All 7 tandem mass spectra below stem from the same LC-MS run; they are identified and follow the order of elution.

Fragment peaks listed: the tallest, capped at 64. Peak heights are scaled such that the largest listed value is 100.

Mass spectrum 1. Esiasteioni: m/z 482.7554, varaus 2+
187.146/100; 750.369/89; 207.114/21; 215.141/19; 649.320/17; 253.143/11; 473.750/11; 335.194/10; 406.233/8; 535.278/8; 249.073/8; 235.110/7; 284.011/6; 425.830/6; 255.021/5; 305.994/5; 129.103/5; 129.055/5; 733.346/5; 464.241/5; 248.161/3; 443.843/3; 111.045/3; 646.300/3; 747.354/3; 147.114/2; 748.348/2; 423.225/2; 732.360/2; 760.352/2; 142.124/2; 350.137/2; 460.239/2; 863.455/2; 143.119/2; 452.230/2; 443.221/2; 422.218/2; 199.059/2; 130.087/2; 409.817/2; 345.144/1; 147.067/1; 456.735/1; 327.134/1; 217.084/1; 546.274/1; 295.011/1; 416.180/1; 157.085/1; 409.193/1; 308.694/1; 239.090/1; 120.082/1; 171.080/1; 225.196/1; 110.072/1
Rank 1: TLTNEASTK 99%
Error: +9.3 ppm
Intensity explained: 69%
Bond coverage: 8 of 8
Organism: Homo sapiens
Order not fixed by the main ion series: none
Annotation:
187.146/100 a2; 750.369/89 y7; 207.114/21 ?; 215.141/19 b2; 649.320/17 y6; 253.143/11 ?; 473.750/11 precursor-H2O++; 335.194/10 y3; 406.233/8 y4; 535.278/8 y5; 249.073/8 ?; 235.110/7 ?; 284.011/6 ?; 425.830/6 ?; 255.021/5 ?; 305.994/5 ?; 129.103/5 y1-H2O; 129.055/5 ?; 733.346/5 y7-NH3; 464.241/5 ?; 248.161/3 y2; 443.843/3 ?; 111.045/3 ?; 646.300/3 ?; 747.354/3 ?; 147.114/2 y1; 748.348/2 ?; 423.225/2 y8-H2O++; 732.360/2 y7-H2O; 760.352/2 ?; 142.124/2 ?; 350.137/2 ?; 460.239/2 ?; 863.455/2 y8; 143.119/2 ?; 452.230/2 ?; 443.221/2 ?; 422.218/2 ?; 199.059/2 ?; 130.087/2 y1-NH3; 409.817/2 ?; 345.144/1 int(TNE); 147.067/1 ?; 456.735/1 ?; 327.134/1 int(TNE-H2O); 217.084/1 ?; 546.274/1 ?; 295.011/1 ?; 416.180/1 int(TNEA); 157.085/1 ?; 409.193/1 ?; 308.694/1 ?; 239.090/1 ?; 120.082/1 ?; 171.080/1 ?; 225.196/1 ?; 110.072/1 ?

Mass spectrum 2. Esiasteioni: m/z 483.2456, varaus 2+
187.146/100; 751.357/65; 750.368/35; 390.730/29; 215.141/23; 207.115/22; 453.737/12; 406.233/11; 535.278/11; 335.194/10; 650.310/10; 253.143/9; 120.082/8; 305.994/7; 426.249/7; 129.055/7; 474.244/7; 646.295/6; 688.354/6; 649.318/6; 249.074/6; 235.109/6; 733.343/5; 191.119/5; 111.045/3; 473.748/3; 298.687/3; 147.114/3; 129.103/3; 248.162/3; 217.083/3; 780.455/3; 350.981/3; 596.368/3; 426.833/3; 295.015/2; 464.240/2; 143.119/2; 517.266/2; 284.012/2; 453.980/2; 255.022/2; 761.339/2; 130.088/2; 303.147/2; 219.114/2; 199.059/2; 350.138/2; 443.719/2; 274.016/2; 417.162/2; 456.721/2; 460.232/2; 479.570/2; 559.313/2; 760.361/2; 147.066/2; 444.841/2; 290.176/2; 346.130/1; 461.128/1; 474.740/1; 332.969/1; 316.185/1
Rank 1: TLTN(deam)EASTK 99%
Error: +5.5 ppm
Intensity explained: 53%
Bond coverage: 7 of 8
Organism: Homo sapiens
Order not fixed by the main ion series: T1-L2
Annotation:
187.146/100 a2; 751.357/65 y7; 750.368/35 ?; 390.730/29 ?; 215.141/23 b2; 207.115/22 ?; 453.737/12 ?; 406.233/11 y4; 535.278/11 y5; 335.194/10 y3; 650.310/10 y6; 253.143/9 ?; 120.082/8 ?; 305.994/7 ?; 426.249/7 ?; 129.055/7 ?; 474.244/7 precursor-H2O++; 646.295/6 ?; 688.354/6 ?; 649.318/6 ?; 249.074/6 ?; 235.109/6 ?; 733.343/5 y7-H2O; 191.119/5 ?; 111.045/3 ?; 473.748/3 ?; 298.687/3 ?; 147.114/3 y1; 129.103/3 y1-H2O; 248.162/3 y2; 217.083/3 int(TN(deam)); 780.455/3 ?; 350.981/3 ?; 596.368/3 ?; 426.833/3 ?; 295.015/2 ?; 464.240/2 ?; 143.119/2 ?; 517.266/2 y5-H2O; 284.012/2 ?; 453.980/2 ?; 255.022/2 ?; 761.339/2 ?; 130.088/2 y1-NH3; 303.147/2 ?; 219.114/2 ?; 199.059/2 ?; 350.138/2 ?; 443.719/2 ?; 274.016/2 ?; 417.162/2 int(TN(deam)EA); 456.721/2 ?; 460.232/2 ?; 479.570/2 ?; 559.313/2 ?; 760.361/2 ?; 147.066/2 ?; 444.841/2 ?; 290.176/2 ?; 346.130/1 int(TN(deam)E); 461.128/1 ?; 474.740/1 precursor-NH3++; 332.969/1 ?; 316.185/1 b3

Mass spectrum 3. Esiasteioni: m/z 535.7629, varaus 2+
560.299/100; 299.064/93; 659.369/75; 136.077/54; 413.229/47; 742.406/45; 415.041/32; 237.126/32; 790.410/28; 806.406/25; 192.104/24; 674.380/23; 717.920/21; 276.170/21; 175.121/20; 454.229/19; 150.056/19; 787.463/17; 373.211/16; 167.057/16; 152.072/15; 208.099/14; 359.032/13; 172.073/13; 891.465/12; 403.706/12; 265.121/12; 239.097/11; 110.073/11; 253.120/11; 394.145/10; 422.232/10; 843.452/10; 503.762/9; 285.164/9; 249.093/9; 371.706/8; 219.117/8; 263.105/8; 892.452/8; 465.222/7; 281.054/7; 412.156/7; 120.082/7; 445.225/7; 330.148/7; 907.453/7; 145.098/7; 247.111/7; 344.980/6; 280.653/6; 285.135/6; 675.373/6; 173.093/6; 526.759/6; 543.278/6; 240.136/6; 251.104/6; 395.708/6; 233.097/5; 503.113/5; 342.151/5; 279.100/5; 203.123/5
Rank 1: YTM(ox)VFHTR 99%
Error: +9.1 ppm
Intensity explained: 53%
Bond coverage: 7 of 7
Organism: Homo sapiens
Order not fixed by the main ion series: none
Annotation:
560.299/100 y4; 299.064/93 ?; 659.369/75 y5; 136.077/54 Imm-Y; 413.229/47 y3; 742.406/45 y6-CH4SO; 415.041/32 ?; 237.126/32 a2; 790.410/28 ?; 806.406/25 y6; 192.104/24 ?; 674.380/23 ?; 717.920/21 ?; 276.170/21 y2; 175.121/20 y1; 454.229/19 y7++; 150.056/19 ?; 787.463/17 ?; 373.211/16 ?; 167.057/16 ?; 152.072/15 ?; 208.099/14 ?; 359.032/13 ?; 172.073/13 ?; 891.465/12 ?; 403.706/12 y6++; 265.121/12 b2; 239.097/11 ?; 110.073/11 Imm-H; 253.120/11 ?; 394.145/10 b3-H2O; 422.232/10 y7-CH4SO++; 843.452/10 y7-CH4SO; 503.762/9 precursor-CH4SO++; 285.164/9 ?; 249.093/9 int(TM(ox)); 371.706/8 y6-CH4SO++; 219.117/8 ?; 263.105/8 ?; 892.452/8 ?; 465.222/7 ?; 281.054/7 ?; 412.156/7 b3; 120.082/7 Imm-F; 445.225/7 y7-H2O++; 330.148/7 ?; 907.453/7 y7; 145.098/7 ?; 247.111/7 b2-H2O; 344.980/6 ?; 280.653/6 y4++; 285.135/6 int(FH); 675.373/6 ?; 173.093/6 ?; 526.759/6 precursor-H2O++; 543.278/6 ?; 240.136/6 ?; 251.104/6 ?; 395.708/6 ?; 233.097/5 ?; 503.113/5 ?; 342.151/5 ?; 279.100/5 ?; 203.123/5 ?

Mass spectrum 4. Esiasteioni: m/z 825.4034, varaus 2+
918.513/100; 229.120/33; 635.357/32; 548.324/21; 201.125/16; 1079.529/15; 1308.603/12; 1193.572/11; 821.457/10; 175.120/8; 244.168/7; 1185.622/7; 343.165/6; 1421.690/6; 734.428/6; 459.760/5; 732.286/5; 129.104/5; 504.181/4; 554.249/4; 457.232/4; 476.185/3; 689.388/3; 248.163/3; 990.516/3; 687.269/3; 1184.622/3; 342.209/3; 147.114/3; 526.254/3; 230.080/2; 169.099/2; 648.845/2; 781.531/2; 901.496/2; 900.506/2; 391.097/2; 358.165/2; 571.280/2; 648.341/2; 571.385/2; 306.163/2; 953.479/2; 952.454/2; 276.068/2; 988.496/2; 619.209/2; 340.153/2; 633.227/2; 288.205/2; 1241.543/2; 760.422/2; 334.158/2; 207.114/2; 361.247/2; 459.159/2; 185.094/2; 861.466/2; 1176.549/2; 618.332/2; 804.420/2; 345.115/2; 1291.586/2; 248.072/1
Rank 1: VELDN(deam)C(cam)PSVSPYLR 99%
Error: +9.4 ppm
Intensity explained: 73%
Bond coverage: 10 of 13
Organism: Homo sapiens
Order not fixed by the main ion series: V1-E2, N5-C6, P11-Y12
Annotation:
918.513/100 y8; 229.120/33 b2; 635.357/32 y5; 548.324/21 y4; 201.125/16 a2; 1079.529/15 ?; 1308.603/12 y11; 1193.572/11 y10; 821.457/10 y7; 175.120/8 y1; 244.168/7 ?; 1185.622/7 ?; 343.165/6 ?; 1421.690/6 y12; 734.428/6 y6; 459.760/5 y8++; 732.286/5 b6; 129.104/5 ?; 504.181/4 int(LDN(deam)C(cam)); 554.249/4 b5-H2O; 457.232/4 b4; 476.185/3 ?; 689.388/3 ?; 248.163/3 ?; 990.516/3 ?; 687.269/3 ?; 1184.622/3 ?; 342.209/3 b3; 147.114/3 ?; 526.254/3 ?; 230.080/2 ?; 169.099/2 ?; 648.845/2 ?; 781.531/2 ?; 901.496/2 ?; 900.506/2 y8-H2O; 391.097/2 int(DN(deam)C(cam)); 358.165/2 int(ELD); 571.280/2 ?; 648.341/2 ?; 571.385/2 ?; 306.163/2 ?; 953.479/2 ?; 952.454/2 ?; 276.068/2 int(N(deam)C(cam)); 988.496/2 ?; 619.209/2 ?; 340.153/2 int(ELD-H2O); 633.227/2 ?; 288.205/2 y2; 1241.543/2 ?; 760.422/2 ?; 334.158/2 ?; 207.114/2 ?; 361.247/2 ?; 459.159/2 ?; 185.094/2 int(PS); 861.466/2 ?; 1176.549/2 y10-NH3; 618.332/2 y5-NH3; 804.420/2 ?; 345.115/2 ?; 1291.586/2 y11-NH3; 248.072/1 int(N(deam)C(cam)-CO)

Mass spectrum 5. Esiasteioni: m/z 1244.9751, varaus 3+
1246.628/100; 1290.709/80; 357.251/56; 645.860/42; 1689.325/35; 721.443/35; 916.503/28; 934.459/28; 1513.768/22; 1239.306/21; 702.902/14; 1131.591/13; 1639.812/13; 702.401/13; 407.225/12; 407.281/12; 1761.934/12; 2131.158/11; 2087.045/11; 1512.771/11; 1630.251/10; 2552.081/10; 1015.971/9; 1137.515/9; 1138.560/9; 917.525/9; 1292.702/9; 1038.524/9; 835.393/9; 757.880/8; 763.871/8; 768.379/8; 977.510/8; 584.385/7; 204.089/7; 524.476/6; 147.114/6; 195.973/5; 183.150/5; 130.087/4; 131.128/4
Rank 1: LRGQYQGLSQDPNSLSNLDQDLPNNMIHQVPIK 90%
Error: +9.2 ppm
Intensity explained: 66%
Bond coverage: 13 of 32
Organism: Homo sapiens
Order not fixed by the main ion series: L1-Q4, Y5-L8, S9-Q10, P12-L15, S16-L18, Q20-D21, P23-I27, Q29-V30, P31-I32
Annotation:
1246.628/100 b11; 1290.709/80 y11; 357.251/56 y3; 645.860/42 y11++; 1689.325/35 ?; 721.443/35 y6; 916.503/28 b8; 934.459/28 ?; 1513.768/22 ?; 1239.306/21 precursor-NH3+++; 702.902/14 y12++ isotope; 1131.591/13 b10; 1639.812/13 y29++; 702.401/13 y12++; 407.225/12 ?; 407.281/12 ?; 1761.934/12 y15; 2131.158/11 ?; 2087.045/11 b19; 1512.771/11 ?; 1630.251/10 ?; 2552.081/10 ?; 1015.971/9 ?; 1137.515/9 ?; 1138.560/9 ?; 917.525/9 ?; 1292.702/9 ?; 1038.524/9 y18++; 835.393/9 ?; 757.880/8 ?; 763.871/8 b14-H2O++; 768.379/8 ?; 977.510/8 b18-H2O++; 584.385/7 y5; 204.089/7 ?; 524.476/6 ?; 147.114/6 y1; 195.973/5 ?; 183.150/5 ?; 130.087/4 y1-NH3; 131.128/4 ?

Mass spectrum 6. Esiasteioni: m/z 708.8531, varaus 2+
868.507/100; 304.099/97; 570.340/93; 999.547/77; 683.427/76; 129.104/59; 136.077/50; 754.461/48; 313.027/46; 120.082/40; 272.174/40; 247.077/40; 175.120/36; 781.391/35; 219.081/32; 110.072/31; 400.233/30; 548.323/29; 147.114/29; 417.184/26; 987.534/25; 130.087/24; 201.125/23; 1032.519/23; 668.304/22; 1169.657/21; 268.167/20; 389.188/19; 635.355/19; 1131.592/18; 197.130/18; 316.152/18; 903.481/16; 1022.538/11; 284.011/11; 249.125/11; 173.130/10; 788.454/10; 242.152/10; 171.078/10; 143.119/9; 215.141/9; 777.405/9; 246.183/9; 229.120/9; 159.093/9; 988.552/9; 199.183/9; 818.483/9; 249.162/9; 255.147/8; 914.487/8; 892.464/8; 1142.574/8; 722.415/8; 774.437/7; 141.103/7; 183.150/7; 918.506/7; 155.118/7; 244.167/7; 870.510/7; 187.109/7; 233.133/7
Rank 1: DMGLMNAIGLQPR isolated at M+1 90%
Intensity explained: 49%
Bond coverage: 10 of 12
Organism: Homo sapiens
Order not fixed by the main ion series: D1-M2, G9-L10
Annotation:
868.507/100 y8; 304.099/97 b3; 570.340/93 y5; 999.547/77 y9; 683.427/76 y6; 129.104/59 ?; 136.077/50 ?; 754.461/48 y7; 313.027/46 ?; 120.082/40 ?; 272.174/40 y2; 247.077/40 b2; 175.120/36 y1; 781.391/35 ?; 219.081/32 a2; 110.072/31 ?; 400.233/30 y3; 548.323/29 ?; 147.114/29 ?; 417.184/26 b4; 987.534/25 ?; 130.087/24 ?; 201.125/23 ?; 1032.519/23 ?; 668.304/22 ?; 1169.657/21 y11; 268.167/20 ?; 389.188/19 a4; 635.355/19 ?; 1131.592/18 ?; 197.130/18 ?; 316.152/18 ?; 903.481/16 ?; 1022.538/11 ?; 284.011/11 ?; 249.125/11 ?; 173.130/10 ?; 788.454/10 ?; 242.152/10 int(LQ); 171.078/10 ?; 143.119/9 ?; 215.141/9 ?; 777.405/9 ?; 246.183/9 ?; 229.120/9 ?; 159.093/9 ?; 988.552/9 ?; 199.183/9 ?; 818.483/9 ?; 249.162/9 ?; 255.147/8 y2-NH3; 914.487/8 ?; 892.464/8 ?; 1142.574/8 ?; 722.415/8 ?; 774.437/7 ?; 141.103/7 ?; 183.150/7 ?; 918.506/7 ?; 155.118/7 ?; 244.167/7 ?; 870.510/7 ?; 187.109/7 ?; 233.133/7 ?

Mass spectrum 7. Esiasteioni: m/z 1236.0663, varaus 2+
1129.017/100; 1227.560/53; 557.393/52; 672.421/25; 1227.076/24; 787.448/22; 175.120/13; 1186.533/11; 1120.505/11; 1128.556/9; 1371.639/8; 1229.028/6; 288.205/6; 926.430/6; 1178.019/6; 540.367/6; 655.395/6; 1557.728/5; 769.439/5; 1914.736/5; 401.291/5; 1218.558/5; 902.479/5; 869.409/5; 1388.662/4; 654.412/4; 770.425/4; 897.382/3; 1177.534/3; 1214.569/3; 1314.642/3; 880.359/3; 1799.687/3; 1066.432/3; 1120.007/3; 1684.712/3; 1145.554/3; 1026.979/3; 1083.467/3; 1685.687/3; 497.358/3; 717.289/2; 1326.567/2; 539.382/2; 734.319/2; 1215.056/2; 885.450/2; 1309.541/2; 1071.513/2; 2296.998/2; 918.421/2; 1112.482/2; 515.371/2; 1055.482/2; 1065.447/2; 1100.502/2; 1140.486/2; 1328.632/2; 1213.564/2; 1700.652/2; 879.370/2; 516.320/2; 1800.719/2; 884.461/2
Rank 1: VN(deam)GFSNNYWGWGGEDDDLRLR 99%
Error: +9.8 ppm
Intensity explained: 83%
Bond coverage: 16 of 20
Organism: Homo sapiens
Order not fixed by the main ion series: S5-N6, G12-E14, L18-R19
Annotation:
1129.017/100 y19++; 1227.560/53 precursor-NH3++; 557.393/52 y4; 672.421/25 y5; 1227.076/24 ?; 787.448/22 y6; 175.120/13 y1; 1186.533/11 y20++; 1120.505/11 y19-NH3++; 1128.556/9 ?; 1371.639/8 y12-NH3; 1229.028/6 ?; 288.205/6 y2; 926.430/6 y15++; 1178.019/6 y20-NH3++; 540.367/6 y4-NH3; 655.395/6 y5-NH3; 1557.728/5 y13-NH3; 769.439/5 y6-H2O; 1914.736/5 b17; 401.291/5 ?; 1218.558/5 ?; 902.479/5 y7; 869.409/5 y14++; 1388.662/4 y12; 654.412/4 y5-H2O; 770.425/4 y6-NH3; 897.382/3 b8; 1177.534/3 y20-H2O++; 1214.569/3 ?; 1314.642/3 ?; 880.359/3 b8-NH3; 1799.687/3 ?; 1066.432/3 b9-NH3; 1120.007/3 y19-H2O++; 1684.712/3 ?; 1145.554/3 y10; 1026.979/3 y17++; 1083.467/3 b9; 1685.687/3 ?; 497.358/3 ?; 717.289/2 b7-NH3; 1326.567/2 b11; 539.382/2 y4-H2O; 734.319/2 b7; 1215.056/2 ?; 885.450/2 y7-NH3; 1309.541/2 b11-NH3; 1071.513/2 y9-NH3; 2296.998/2 b20; 918.421/2 ?; 1112.482/2 a10; 515.371/2 ?; 1055.482/2 ?; 1065.447/2 b9-H2O; 1100.502/2 y18++; 1140.486/2 b10; 1328.632/2 ?; 1213.564/2 ?; 1700.652/2 ?; 879.370/2 b8-H2O; 516.320/2 ?; 1800.719/2 ?; 884.461/2 y7-H2O

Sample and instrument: Material from Homo sapiens was analysed. The protease used was trypsin. The technique used to fragment the peptides was HCD.